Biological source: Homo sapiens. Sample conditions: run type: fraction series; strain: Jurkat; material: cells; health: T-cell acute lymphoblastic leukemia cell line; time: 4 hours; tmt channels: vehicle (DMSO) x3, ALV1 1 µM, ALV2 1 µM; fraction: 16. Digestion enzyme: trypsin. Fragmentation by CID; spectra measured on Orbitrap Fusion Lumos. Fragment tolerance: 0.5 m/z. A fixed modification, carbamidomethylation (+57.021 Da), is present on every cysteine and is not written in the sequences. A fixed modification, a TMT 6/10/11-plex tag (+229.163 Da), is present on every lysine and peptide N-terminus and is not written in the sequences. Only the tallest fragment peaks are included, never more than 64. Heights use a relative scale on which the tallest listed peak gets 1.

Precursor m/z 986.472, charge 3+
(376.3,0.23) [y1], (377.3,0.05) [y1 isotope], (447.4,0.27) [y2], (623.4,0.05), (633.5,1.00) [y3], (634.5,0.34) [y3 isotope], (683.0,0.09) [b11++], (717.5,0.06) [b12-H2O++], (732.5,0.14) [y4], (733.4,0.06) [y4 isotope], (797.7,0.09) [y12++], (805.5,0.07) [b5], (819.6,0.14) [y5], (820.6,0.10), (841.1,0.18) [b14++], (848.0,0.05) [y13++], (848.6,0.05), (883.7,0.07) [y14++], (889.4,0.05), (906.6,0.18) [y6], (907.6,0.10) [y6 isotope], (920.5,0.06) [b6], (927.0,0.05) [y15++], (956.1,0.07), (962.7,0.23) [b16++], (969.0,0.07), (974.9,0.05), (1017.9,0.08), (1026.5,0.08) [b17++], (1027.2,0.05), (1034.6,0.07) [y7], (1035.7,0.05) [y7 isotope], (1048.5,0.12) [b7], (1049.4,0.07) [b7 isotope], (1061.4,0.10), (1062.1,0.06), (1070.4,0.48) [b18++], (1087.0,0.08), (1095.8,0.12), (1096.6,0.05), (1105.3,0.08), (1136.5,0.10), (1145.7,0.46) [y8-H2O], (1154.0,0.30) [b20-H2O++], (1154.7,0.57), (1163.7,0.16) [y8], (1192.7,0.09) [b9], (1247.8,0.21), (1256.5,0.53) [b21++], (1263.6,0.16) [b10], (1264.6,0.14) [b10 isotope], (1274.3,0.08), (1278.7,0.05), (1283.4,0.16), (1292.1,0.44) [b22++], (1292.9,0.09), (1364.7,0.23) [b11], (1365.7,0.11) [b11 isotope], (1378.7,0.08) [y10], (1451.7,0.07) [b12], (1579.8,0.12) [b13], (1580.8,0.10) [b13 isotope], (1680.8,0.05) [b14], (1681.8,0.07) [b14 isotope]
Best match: STEEEDQGSATSQTNEQSSVWAK
Match probability: 99%
Modifications: only the fixed ones
Formula: C116[13C]8H195N31[15N]2O50
Calculated monoisotopic mass: 2956.3940 Da
Bonds covered: 18 of 22
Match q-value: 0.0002
Protein match: Trinucleotide repeat-containing gene 6A protein (TNRC6A, Q8NDV7)
Residues: 643-665
Residues the ladder does not order: S1-E5